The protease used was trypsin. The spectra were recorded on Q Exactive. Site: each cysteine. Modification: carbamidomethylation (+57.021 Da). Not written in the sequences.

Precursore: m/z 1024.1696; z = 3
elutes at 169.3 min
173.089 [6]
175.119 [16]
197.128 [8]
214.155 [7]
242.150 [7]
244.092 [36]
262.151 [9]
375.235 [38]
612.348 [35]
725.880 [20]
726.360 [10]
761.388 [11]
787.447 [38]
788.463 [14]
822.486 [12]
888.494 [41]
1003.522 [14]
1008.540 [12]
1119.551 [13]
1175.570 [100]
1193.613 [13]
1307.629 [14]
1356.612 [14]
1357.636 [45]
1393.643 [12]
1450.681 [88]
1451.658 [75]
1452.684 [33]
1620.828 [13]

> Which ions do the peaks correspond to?
y1 +R 175.12
y2 +S 262.15
y3 +L 375.24
y7 787.45
y8 +T 888.49
y9 +D 1003.52
y11 +GD 1175.57
y13 +SM 1393.64
b2 +DQ 244.09
b5 +VLR 612.35
b7 +PL 822.49
b9 +GE 1008.54
b11 +QG 1193.61
b14^2 +QEA 761.39
b15 +V 1620.83

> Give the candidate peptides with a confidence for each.
* DQVLRPLGEQGQEAVGSMGDDTPMAILSR (firm)

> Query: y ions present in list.
y1, y2, y3, y7, y8, y9, y11 and y13.